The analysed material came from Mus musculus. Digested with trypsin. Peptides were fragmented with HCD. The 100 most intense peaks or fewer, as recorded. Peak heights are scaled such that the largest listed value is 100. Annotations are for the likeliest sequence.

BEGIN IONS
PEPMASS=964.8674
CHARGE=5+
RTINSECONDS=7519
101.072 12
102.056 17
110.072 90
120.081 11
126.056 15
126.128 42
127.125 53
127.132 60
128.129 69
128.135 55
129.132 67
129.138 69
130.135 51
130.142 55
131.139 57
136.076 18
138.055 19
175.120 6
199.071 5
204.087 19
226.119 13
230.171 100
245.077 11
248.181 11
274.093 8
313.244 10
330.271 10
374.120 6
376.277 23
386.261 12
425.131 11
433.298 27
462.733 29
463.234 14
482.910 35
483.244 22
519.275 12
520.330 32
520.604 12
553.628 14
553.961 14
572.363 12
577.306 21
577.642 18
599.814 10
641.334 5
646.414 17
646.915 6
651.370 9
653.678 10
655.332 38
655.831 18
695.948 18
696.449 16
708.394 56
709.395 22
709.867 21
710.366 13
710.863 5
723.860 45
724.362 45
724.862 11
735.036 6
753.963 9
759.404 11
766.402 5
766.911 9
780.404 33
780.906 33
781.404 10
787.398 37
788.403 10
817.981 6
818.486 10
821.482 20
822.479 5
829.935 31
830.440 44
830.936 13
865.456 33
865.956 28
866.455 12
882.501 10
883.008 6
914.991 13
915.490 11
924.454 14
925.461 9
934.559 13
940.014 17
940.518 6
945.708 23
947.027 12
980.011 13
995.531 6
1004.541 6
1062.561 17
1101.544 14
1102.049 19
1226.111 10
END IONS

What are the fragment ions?
ion	m/z
immonium Q	101.072
immonium E	102.056
immonium H	110.072
reporter ion	126.128
reporter ion	127.125
reporter ion	127.132
reporter ion	128.129
reporter ion	128.135
reporter ion	129.132
reporter ion	129.138
reporter ion	130.135
reporter ion	130.142
reporter ion	131.139
whole tag	230.171
int. ED	245.077
int. EED	374.120
y1	376.277
y2	433.298
b7²⁺	462.733
b7²⁺+i	463.234
b12³⁺	482.910
b12³⁺+i	483.244
b8²⁺	519.275
y3	520.330
b13³⁺	520.604
b14³⁺	553.628
b14³⁺+i	553.961
int. DVK(+229.16)	572.363
b15³⁺	577.306
b15³⁺+i	577.642
y8²⁺	646.414
y8²⁺+i	646.915
y4	651.370
b11²⁺	655.332
b11²⁺+i	655.831
y9²⁺	695.948
y9²⁺+i	696.449
y5	708.394
y5+i	709.395
b12²⁺	723.860
b12²⁺+i	724.362
b12²⁺+2i	724.862
a6	759.404
b13²⁺	780.404
b13²⁺+i	780.906
b13²⁺+2i	781.404
b6	787.398
b6+i	788.403
y11²⁺	817.981
y11²⁺+i	818.486
y6	821.482
y6+i	822.479
b14²⁺	829.935
b14²⁺+i	830.440
b14²⁺+2i	830.936
b15²⁺	865.456
b15²⁺+i	865.956
b15²⁺+2i	866.455
y12²⁺	882.501
y12²⁺+i	883.008
b16²⁺	914.991
b16²⁺+i	915.490
b7	924.454
b7+i	925.461
y7	934.559
y13²⁺	940.014
y13²⁺+i	940.518
y14-H2O²⁺	995.531
y14²⁺	1004.541
b19²⁺	1101.544
b19²⁺+i	1102.049

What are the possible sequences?
1) (+229.16)-C(+57.02)GSGPVHISGQHLVAVEEDAES(+79.97)EDEDEEDVK(+229.16)LLGMSGK(+229.16) | secure, 99%